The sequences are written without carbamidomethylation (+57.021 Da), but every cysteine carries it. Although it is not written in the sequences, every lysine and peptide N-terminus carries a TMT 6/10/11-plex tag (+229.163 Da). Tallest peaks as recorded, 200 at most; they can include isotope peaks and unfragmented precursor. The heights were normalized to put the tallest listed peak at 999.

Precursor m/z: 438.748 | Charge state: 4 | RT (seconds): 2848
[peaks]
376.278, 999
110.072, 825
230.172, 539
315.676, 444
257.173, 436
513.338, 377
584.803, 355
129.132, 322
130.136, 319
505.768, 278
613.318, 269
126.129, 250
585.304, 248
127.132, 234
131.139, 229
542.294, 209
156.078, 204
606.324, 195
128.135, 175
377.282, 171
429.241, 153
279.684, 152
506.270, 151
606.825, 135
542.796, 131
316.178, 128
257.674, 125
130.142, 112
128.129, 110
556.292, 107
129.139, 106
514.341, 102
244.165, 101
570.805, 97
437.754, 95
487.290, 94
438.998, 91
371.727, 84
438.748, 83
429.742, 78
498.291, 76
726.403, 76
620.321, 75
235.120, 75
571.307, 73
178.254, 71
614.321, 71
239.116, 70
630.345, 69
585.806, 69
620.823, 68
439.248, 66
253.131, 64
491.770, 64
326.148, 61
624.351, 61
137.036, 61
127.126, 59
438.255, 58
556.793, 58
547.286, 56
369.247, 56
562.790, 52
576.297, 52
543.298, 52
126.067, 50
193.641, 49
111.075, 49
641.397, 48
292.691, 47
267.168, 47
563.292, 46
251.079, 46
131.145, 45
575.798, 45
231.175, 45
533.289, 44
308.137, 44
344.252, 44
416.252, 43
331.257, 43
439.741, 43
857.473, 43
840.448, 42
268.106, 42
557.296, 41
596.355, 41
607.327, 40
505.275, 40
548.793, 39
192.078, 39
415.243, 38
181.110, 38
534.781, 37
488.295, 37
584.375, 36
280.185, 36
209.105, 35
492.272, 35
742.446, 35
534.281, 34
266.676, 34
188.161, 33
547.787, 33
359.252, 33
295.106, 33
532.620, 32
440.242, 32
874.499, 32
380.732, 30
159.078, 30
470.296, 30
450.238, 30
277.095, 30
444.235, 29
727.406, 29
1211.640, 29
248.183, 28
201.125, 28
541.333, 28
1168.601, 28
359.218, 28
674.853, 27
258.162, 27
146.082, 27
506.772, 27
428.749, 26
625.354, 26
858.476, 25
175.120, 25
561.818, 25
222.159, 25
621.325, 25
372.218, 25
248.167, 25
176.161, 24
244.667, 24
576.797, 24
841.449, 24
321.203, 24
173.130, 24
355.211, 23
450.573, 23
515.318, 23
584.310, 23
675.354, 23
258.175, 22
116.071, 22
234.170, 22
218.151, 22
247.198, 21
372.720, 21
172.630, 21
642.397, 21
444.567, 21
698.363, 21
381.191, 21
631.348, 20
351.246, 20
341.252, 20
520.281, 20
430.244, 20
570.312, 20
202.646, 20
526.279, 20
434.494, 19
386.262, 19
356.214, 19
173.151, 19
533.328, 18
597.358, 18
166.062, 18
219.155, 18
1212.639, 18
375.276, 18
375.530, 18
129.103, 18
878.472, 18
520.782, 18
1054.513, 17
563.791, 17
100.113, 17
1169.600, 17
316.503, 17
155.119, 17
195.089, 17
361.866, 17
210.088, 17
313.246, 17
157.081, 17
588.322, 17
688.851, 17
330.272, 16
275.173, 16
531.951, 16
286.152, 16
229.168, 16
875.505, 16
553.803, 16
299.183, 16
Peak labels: 376.278 y1 | 110.072 Imm-H | 230.172 tag ion | 315.676 b3++ | 257.173 y2++ | 513.338 y2 | 584.803 b8++ | 129.132 reporter | 130.136 reporter | 505.768 b6++ | 613.318 b3-NH3 | 126.129 reporter | 585.304 b8++ isotope | 127.132 reporter | 131.139 reporter | 128.135 reporter | 377.282 y1 isotope | 429.241 b5++ | 506.270 b6++ isotope | 316.178 b3++ isotope | 257.674 y2++ isotope | 130.142 reporter | 128.129 reporter | 556.292 b7++ | 129.139 reporter | 514.341 y2 isotope | 438.998 parent++++ isotope | 371.727 y5++ | 438.748 parent++++ | 429.742 b5++ isotope | 498.291 b2-NH3 | 726.403 b4-NH3 | 620.321 b9++ | 614.321 b3-NH3 isotope | 630.345 b3 | 585.806 b8++ 2nd isotope | 620.823 b9++ isotope | 439.248 parent++++ 2nd isotope | 127.126 reporter | 556.793 b7++ isotope | 547.286 b7-H2O++ | 576.297 b8-H2O++ isotope | 193.641 b1++ | 111.075 Imm-H isotope | 641.397 y4 | 292.691 y3++ | 131.145 reporter | 575.798 b8-H2O++ | 231.175 tag ion isotope | 857.473 b5 | 840.448 b5-NH3 | 268.106 int NH(ox) | 557.296 b7++ 2nd isotope | 505.275 y7++ | 181.110 int AH-CO | 584.375 y3 | 209.105 int AH | 742.446 y5 | 547.787 b7-H2O++ isotope | 359.252 y1-NH3 | 159.078 int TG | 727.406 b4-NH3 isotope | 1168.601 b8 | 674.853 y10-H2O++ | 258.162 b2++ | 506.772 b6++ 2nd isotope | 858.476 b5 isotope | 561.818 y8++ | 621.325 b9++ 2nd isotope | 372.218 b4++ | 576.797 b8-H2O++ 2nd isotope | 841.449 b5-NH3 isotope | 321.203 y4++ | 515.318 b2 | 675.354 y10-H2O++ isotope | 258.175 y2++ 2nd isotope | 372.720 b4++ isotope | 642.397 y4 isotope | 381.191 int LNH(ox) | 631.348 b3 isotope | 430.244 b5++ 2nd isotope | 434.494 parent-NH3++++ | 878.472 y6-NH3 | 1169.600 b8 isotope | 688.851 b10++
Peptide matches:
* REDLNH(ox)TGAHK (confidence 90%)
Calculated mass: 1750.9480 Da; Matched intensity: 68%; Bonds covered: 10 of 10; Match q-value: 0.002; Protein match: Tryptophan synthase beta chain (trpB, B8FVH6); Location: 84-94; Organism: Desulfitobacterium hafniense; Order not shown by the fragments: none

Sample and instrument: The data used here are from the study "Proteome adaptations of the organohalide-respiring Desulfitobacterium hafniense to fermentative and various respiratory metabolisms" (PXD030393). The material is from Desulfitobacterium hafniense DCB-2. Recorded for this sample: strain: DCB-2; material: cells; extract: OFF-Gel peptide fraction; fraction: 10. Protein digestion was performed with trypsin. Tandem mass spectra were obtained on Orbitrap Fusion Lumos by means of HCD fragmentation.